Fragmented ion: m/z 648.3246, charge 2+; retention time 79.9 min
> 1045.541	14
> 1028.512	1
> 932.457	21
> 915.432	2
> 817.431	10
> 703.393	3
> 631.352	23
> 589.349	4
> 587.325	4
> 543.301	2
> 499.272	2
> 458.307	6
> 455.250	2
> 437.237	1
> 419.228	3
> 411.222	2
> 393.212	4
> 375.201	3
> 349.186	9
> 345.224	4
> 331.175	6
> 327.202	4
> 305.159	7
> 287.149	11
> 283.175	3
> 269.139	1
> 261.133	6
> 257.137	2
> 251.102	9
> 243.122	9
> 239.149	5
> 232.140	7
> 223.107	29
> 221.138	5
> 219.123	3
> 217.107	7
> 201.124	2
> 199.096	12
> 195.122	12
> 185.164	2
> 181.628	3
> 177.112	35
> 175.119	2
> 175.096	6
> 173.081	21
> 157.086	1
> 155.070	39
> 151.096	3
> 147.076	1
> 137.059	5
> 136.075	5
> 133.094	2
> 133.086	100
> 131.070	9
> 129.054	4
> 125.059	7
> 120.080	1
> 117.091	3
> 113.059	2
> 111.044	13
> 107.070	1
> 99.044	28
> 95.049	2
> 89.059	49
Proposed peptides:
1. SYLDNNMLLGR (99%)
Calculated mass: 1294.6340 Da
Backbone bonds with an ion: 9 of 10
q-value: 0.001
Observed mass: 1294.635 Da
Peptide ends: one end was not made by the enzyme
Residues whose order the peaks leave open: S1-Y2
Fragment annotation:
y1	175.119
y2	232.140
y3	345.224
y4	458.307
y5	589.349
y6	703.393
y7	817.431
y8	932.457
y9	1045.541
b2	251.102
y8-NH3	915.432
y9-NH3	1028.512
a2	223.107
immonium Y	136.075

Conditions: Taxonomy: Arabidopsis thaliana. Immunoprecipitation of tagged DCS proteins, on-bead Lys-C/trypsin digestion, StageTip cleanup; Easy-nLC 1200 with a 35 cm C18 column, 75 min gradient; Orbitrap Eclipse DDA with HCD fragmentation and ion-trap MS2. The sample was digested using trypsin. Fragmented by HCD.